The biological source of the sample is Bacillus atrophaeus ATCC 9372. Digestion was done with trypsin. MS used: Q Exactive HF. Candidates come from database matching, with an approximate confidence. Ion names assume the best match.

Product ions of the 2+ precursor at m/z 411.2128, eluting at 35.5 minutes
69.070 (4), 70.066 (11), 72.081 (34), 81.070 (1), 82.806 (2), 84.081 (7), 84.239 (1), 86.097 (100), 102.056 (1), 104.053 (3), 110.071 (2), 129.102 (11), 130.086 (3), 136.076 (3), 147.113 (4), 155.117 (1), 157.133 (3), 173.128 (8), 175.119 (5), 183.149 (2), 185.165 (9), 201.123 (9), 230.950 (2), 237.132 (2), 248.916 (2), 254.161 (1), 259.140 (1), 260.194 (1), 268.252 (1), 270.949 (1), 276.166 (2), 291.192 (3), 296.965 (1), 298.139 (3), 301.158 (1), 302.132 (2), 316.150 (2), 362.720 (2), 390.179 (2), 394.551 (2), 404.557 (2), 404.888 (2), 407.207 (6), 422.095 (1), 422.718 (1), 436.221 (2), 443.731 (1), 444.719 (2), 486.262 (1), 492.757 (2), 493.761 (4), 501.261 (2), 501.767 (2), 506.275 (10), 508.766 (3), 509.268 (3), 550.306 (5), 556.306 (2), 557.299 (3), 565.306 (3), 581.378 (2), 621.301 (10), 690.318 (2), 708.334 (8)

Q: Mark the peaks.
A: 175.12 y1, 276.17 y2, 407.21 y3, 506.28 y4, 621.30 y5, 708.33 y6, 201.12 b2, 316.15 b3, 259.14 y2-NH3, 390.18 y3-NH3, 690.32 y6-H2O, 298.14 b3-H2O, 173.13 a2, 302.13 internal SDV, 72.08 imm. V, 86.10 imm. L/I, 104.05 imm. M

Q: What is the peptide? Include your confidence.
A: ISDVMTR 0.99